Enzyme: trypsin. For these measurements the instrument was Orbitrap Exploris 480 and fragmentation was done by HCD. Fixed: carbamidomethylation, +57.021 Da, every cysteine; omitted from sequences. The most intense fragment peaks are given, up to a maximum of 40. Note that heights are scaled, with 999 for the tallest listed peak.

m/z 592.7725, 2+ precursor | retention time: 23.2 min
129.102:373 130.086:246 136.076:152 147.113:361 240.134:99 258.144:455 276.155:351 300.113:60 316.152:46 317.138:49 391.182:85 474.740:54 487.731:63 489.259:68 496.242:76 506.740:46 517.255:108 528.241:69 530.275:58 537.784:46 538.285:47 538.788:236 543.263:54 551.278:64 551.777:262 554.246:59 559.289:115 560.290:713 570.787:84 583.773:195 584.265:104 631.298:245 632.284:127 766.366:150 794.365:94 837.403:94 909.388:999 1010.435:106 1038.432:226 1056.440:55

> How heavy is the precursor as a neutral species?
Take the m/z, subtract 1.00728, multiply what remains by 2, and you get 1183.530 Da.

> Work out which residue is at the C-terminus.
Lysine [K].

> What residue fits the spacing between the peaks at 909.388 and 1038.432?
A gap of 129.044 fits glutamate (E), residue mass 129.043.

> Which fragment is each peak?
147.113 -> y1+ +K, 276.155 -> y2+ +E, 391.182 -> y3+ +D, 554.246 -> y4+ +Y, 317.138 -> b2+ +CR, 517.255 -> b4+ +SI, 631.298 -> b5+ +N, 316.152 -> b5++, 794.365 -> b6+ +Y, 909.388 -> b7+ +D, 1038.432 -> b8+ +E, 129.102 -> y1-H2O+, 130.086 -> y1-NH3+, 258.144 -> y2-H2O+, 300.113 -> b2-NH3+, 489.259 -> a4+, 766.366 -> a6+, 1010.435 -> a8+, 136.076 -> Imm-Y

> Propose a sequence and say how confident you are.
CRSINYDEK
Estimated confidence: 0.99

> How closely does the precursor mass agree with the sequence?
Error +1.1 ppm vs. calculated m/z 592.7719.

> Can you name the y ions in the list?
y1, y2, y3 and y4.

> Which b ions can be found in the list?
b2, b4, b5, b6, b7 and b8.